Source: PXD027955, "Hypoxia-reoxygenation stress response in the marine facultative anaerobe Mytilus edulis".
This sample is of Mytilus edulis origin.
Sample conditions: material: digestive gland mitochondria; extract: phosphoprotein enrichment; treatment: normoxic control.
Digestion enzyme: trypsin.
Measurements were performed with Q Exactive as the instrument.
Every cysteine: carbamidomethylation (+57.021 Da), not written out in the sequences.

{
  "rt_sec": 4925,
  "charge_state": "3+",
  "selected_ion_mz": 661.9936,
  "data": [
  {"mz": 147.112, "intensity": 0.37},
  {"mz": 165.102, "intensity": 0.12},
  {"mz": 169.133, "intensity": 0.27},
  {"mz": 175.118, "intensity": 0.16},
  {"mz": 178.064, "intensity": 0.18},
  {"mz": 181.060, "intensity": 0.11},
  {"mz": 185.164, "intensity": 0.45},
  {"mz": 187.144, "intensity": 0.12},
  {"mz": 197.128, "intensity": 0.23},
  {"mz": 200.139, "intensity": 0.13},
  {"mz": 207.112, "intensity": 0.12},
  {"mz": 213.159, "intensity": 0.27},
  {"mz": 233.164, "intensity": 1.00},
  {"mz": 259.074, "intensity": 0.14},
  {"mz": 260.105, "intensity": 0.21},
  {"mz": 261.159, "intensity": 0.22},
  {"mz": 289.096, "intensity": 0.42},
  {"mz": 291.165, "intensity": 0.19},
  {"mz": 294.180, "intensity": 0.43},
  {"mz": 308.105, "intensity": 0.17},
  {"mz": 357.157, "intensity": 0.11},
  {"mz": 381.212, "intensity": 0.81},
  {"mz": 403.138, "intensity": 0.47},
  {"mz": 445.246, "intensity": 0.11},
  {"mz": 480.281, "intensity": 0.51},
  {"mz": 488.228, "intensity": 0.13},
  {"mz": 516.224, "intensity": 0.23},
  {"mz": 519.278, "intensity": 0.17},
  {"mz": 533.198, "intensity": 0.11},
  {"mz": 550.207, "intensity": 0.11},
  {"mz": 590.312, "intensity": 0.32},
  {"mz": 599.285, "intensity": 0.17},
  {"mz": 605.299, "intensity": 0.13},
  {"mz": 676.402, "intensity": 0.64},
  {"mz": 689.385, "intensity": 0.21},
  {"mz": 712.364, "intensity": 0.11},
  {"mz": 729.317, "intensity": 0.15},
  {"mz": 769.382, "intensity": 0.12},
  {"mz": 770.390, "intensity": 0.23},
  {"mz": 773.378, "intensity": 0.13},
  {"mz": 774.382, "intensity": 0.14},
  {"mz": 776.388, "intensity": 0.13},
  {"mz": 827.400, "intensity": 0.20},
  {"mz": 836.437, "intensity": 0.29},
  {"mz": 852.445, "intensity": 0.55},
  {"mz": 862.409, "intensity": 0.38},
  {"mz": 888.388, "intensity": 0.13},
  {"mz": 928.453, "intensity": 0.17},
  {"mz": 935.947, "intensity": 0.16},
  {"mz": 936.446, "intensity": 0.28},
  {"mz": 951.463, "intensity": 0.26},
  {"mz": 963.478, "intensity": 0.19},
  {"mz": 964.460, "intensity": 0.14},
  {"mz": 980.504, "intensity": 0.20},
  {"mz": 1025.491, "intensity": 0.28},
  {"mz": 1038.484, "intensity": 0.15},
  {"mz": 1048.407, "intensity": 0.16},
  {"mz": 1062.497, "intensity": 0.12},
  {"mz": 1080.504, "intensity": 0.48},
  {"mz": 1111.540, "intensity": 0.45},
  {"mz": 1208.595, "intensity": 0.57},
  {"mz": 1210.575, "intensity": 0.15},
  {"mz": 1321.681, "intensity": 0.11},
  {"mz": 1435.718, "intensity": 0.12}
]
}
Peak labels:
147.11 y1
169.13 int(PV-28)
197.13 int(PV)
233.16 a2
261.16 b2
289.10 int(CQ)
294.18 y2
308.11 int(FC)
357.16 int(CPV)
381.21 y3
403.14 int(CQN)
480.28 y4
516.22 int(CQNI)
533.20 int(KEDC)
550.21 int(FCQN)
676.40 y6
836.44 y7
862.41 y14^2
935.95 y15^2
936.45 y15^2+i
951.46 y8
1062.50 y9-18
1080.50 y9
1208.60 y10
1321.68 y11
1435.72 y12
Best match: LFCQNIKEDCPVVSFK (confident, 99%)
Mods: only the fixed ones | Molecular formula: C88H138N22O26S2 | Mass error: -0.2 ppm | Explained intensity: 55% | Cleavages seen: 13 of 15 | From protein: prostaglandin-endoperoxide synthase (MEDL_6265, A0A8S3Q8R8) | Location: 552-567 | Order not fixed by the main ion series: C3-Q4, P11-V12